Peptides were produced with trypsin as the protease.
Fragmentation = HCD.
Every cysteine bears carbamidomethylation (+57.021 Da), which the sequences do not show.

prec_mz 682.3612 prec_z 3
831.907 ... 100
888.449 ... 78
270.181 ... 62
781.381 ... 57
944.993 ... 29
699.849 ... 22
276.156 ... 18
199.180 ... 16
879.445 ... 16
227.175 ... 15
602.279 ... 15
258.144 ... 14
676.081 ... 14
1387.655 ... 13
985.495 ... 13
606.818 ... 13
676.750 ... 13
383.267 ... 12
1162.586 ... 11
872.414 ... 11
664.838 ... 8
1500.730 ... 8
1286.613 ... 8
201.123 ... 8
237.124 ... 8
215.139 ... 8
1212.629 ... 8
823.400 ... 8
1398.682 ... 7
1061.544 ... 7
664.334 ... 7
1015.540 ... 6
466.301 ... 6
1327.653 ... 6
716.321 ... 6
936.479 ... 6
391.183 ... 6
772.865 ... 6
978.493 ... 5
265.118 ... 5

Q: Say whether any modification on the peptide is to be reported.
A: Modified: yes (carbamylation on the N-terminus).

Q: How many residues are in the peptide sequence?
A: Peptide length = 17 residues.

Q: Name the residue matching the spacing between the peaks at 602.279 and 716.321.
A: It works out to 114.042, which fits asparagine (N) (residue mass 114.043).

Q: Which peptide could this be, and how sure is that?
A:
- (carb)-LLLTYADNILRNPNDEK (confidence 99%)

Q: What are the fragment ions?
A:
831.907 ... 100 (y14++)
888.449 ... 78 (y15++)
270.181 ... 62 (b2)
781.381 ... 57 (y13++)
944.993 ... 29 (y16++)
699.849 ... 22 (y12++)
276.156 ... 18 (y2)
199.180 ... 16 (LL-CO internal)
879.445 ... 16 (y15-H2O++)
227.175 ... 15 (LL internal)
602.279 ... 15 (y5)
258.144 ... 14 (y2-H2O)
676.081 ... 14 (unknown)
1387.655 ... 13 (unknown)
985.495 ... 13 (y8)
606.818 ... 13 (y10++)
676.750 ... 13 (unknown)
383.267 ... 12 (b3)
1162.586 ... 11 (unknown)
872.414 ... 11 (y7)
664.838 ... 8 (y11++ 13C)
1500.730 ... 8 (unknown)
1286.613 ... 8 (unknown)
201.123 ... 8 (unknown)
237.124 ... 8 (TY-CO internal)
215.139 ... 8 (LT internal)
1212.629 ... 8 (y10)
823.400 ... 8 (y14-NH3++)
1398.682 ... 7 (y12)
1061.544 ... 7 (unknown)
664.334 ... 7 (y11++)
1015.540 ... 6 (unknown)
466.301 ... 6 (b4-H2O)
1327.653 ... 6 (y11)
716.321 ... 6 (y6)
936.479 ... 6 (y16-NH3++)
391.183 ... 6 (y3)
772.865 ... 6 (y13-NH3++)
978.493 ... 5 (unknown)
265.118 ... 5 (TY internal)

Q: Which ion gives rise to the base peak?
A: The peak at m/z 831.907 is the ion y14++, which here means the last 14 residues (TYADNILRNPNDEK), charge 2+.